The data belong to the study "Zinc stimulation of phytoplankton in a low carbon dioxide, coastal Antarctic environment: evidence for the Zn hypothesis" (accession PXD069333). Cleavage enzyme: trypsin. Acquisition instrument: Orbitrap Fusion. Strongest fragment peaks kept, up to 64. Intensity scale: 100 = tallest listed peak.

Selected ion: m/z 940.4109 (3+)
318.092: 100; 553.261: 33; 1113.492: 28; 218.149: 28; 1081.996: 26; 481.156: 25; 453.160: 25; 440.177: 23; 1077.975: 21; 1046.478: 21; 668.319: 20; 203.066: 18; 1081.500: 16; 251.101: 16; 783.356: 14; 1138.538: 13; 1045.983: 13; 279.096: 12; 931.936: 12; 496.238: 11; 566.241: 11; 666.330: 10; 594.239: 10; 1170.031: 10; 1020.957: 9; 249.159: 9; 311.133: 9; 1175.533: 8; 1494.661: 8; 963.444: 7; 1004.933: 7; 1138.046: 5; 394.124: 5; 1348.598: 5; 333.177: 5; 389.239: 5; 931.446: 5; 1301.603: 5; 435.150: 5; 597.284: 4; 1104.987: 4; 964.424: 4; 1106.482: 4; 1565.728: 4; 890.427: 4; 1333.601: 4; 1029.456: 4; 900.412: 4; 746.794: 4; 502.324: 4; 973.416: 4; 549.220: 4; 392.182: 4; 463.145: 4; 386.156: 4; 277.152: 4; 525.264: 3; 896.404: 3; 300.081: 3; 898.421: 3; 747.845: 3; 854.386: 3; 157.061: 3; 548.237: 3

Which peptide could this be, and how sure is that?
SGDYLENDM(ox)NVAYRPSHADATYDAK
Conf.: 0.99
Not ruled out: none in contention

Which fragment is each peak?
218.149 → y2
333.177 → y3
392.182 → y7^2
496.238 → y4
597.284 → y5
668.319 → y6
747.845 → y13^2
783.356 → y7
854.386 → y8
931.446 → y17-CH4SO^2
963.444 → y17^2
1020.957 → y18^2
1045.983 → y19-CH4SO^2
1046.478 → y19-CH4SO^2 13C
1077.975 → y19^2
1175.533 → y11
1565.728 → y14

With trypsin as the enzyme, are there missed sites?
No.

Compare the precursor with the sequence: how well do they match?
Error -1.1 ppm vs. calculated m/z 940.4120.

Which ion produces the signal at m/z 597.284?
Peak at m/z 597.284, assigned y5: the last 5 residues (TYDAK), charge 1+.

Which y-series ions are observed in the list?
y2, y3, y4, y5, y6, y7, y8, y11, y13, y14, y17, y18 and y19.